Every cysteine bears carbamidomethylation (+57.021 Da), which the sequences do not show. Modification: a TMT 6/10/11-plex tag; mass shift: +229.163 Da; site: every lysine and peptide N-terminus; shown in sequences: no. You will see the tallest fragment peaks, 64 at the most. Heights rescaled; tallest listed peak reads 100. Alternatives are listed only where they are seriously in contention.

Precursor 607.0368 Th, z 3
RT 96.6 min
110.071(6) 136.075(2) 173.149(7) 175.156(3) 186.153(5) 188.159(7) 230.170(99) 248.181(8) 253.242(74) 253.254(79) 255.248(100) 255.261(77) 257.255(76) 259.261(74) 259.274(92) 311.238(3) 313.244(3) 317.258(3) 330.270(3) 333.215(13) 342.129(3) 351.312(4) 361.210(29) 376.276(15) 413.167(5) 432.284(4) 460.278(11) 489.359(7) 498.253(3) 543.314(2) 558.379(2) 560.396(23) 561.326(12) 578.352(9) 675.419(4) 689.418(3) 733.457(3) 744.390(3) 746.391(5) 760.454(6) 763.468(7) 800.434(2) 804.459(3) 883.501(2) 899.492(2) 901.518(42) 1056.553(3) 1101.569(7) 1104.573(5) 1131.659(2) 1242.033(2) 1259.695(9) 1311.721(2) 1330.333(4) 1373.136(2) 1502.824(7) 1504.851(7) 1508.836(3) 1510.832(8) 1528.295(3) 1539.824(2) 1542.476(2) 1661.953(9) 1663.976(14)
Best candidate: MVTKPEDALK
Confidence: 99%
Formula: C73[13C]12H146N15[15N]3O22S; Calculated monoisotopic mass: 1818.0893 Da; Precursor mass error: -0.4 ppm; Measured neutral mass: 1818.089 Da
Assignments:
m/z 376.276: y_1
m/z 489.359: y_2
m/z 560.396: y_3
m/z 675.419: y_4
m/z 804.459: y_5
m/z 901.518: y_6
m/z 361.210: b_1
m/z 460.278: b_2
m/z 561.326: b_3
m/z 1259.695: b_7
m/z 883.501: y_6-H2O
m/z 543.314: b_3-H2O
m/z 333.215: a_1
m/z 432.284: a_2
m/z 230.170: tag ion

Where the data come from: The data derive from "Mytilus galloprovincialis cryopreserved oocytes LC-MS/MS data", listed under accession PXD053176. This one is from Mytilus galloprovincialis. Sample details: material: oocytes; multiplexed conditions: seawater control, DMSO 1.5 M, ethylene glycol 1.5 M, each cryoprotectant with flash freezing or monitored slow freezing; fraction: 5. The proteins underwent trypsin digestion. Data were collected on LTQ Orbitrap Elite.